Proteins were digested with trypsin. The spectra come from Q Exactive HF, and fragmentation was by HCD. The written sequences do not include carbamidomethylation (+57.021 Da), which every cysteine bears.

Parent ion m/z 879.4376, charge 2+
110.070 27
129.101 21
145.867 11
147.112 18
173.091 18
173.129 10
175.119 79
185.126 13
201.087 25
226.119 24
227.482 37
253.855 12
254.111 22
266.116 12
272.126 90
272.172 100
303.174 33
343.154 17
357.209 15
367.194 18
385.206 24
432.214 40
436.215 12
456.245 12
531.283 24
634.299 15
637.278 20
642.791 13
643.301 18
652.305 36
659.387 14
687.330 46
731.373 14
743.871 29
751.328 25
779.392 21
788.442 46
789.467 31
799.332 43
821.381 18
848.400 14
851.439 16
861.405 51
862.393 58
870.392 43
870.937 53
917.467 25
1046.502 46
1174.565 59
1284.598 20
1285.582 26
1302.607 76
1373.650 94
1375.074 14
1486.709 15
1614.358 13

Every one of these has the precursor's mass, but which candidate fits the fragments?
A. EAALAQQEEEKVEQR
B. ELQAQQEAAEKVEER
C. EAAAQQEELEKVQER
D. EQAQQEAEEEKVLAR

Selected: A, EAALAQQEEEKVEQR.

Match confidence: near certain, 99%
Marked peaks:
  173.091 a2
  175.119 y1
  185.126 int. AL
  201.087 b2
  254.111 b3-H2O
  272.126 b3
  303.174 y2
  357.209 a4
  367.194 b4-H2O
  385.206 b4
  432.214 y3
  456.245 b5
  531.283 y4
  643.301 y10-NH3(2+)
  659.387 y5
  687.330 y11(2+)
  743.871 y12(2+)
  779.392 y13(2+)
  788.442 y6
  870.937 precursor-NH3(2+)
  917.467 y7
  1046.502 y8
  1174.565 y9
  1284.598 y10-H2O
  1285.582 y10-NH3
  1302.607 y10
  1373.650 y11